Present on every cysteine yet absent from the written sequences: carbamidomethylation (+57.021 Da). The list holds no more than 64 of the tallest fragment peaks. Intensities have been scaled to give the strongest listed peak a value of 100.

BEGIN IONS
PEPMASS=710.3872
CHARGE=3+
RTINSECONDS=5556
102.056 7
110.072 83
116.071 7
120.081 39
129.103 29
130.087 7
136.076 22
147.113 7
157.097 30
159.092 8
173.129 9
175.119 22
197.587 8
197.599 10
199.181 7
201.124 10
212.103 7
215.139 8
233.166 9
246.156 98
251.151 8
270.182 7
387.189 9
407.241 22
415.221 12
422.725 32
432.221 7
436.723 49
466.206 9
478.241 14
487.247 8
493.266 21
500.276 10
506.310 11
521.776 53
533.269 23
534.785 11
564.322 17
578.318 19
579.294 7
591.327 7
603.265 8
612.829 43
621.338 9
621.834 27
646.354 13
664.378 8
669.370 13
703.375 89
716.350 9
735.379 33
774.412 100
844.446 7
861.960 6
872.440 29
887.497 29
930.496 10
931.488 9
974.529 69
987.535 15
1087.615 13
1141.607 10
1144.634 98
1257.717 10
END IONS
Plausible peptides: {"(carb)-ILHVDNHIGISIAGLTADAR": "99%"}
Modified residues: carbamylation on the N-terminus; Intensity explained: 78%; Bond coverage: 18 of 19; Precursor neutral mass: 2128.140 Da; Order not fixed by the main ion series: A17-D18
What each peak is: [(110.072, "imm. H"), (129.103, "a1"), (157.097, "b1"), (173.129, "int(IS-CO)"), (175.119, "y1"), (201.124, "int(IS)"), (215.139, "int(LT)"), (246.156, "y2"), (251.151, "int(LH)"), (270.182, "b2"), (407.241, "b3"), (432.221, "y4"), (436.723, "b7++"), (466.206, "int(HVDN)"), (493.266, "b8++"), (506.310, "b4"), (521.776, "b9++"), (533.269, "y5"), (578.318, "b10++"), (612.829, "b11-H2O++"), (621.338, "b5"), (621.834, "b11++"), (646.354, "y6"), (669.370, "b12-H2O++"), (703.375, "y7"), (735.379, "b6"), (774.412, "y8"), (844.446, "a7"), (861.960, "y17++"), (872.440, "b7"), (887.497, "y9"), (930.496, "y18++"), (974.529, "y10"), (1087.615, "y11"), (1144.634, "y12"), (1257.717, "y13")]

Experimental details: Origin (species): Homo sapiens. The proteins had been digested by trypsin. MS/MS fragmentation: HCD.